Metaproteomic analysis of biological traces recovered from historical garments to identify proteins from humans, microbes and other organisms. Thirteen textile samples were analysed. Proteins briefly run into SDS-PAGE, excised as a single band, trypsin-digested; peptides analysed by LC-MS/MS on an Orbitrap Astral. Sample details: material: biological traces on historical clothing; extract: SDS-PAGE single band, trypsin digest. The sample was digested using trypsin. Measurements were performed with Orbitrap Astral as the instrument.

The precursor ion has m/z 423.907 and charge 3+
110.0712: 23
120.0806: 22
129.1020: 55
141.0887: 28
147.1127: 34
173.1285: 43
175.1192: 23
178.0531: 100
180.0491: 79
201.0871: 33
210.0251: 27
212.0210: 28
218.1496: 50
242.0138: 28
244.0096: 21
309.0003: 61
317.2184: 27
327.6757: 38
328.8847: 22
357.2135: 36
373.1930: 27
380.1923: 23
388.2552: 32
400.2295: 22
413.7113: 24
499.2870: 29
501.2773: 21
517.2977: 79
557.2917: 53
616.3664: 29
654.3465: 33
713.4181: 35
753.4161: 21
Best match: AEKVEPVEAVAK
Conf.: 99%
Modified residues: none | Monoisotopic mass: 1268.6976 Da | Matched intensity: 50% | Backbone bonds with an ion: 9 of 11 | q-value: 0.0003 | Observed mass: 1268.699 Da
Interpreted peaks:
y(1)	147.11
y(2)	218.15
y(3)	317.22
y(4)	388.26
y(5)	517.30
y(6)	616.37
y(7)	713.42
y(7)++	357.21
y(11)+++	400.23
b(2)	201.09
b(5)	557.29
b(6)	654.35
b(6)++	327.68
b(7)	753.42
y(1)-H2O	129.10
y(5)-H2O	499.29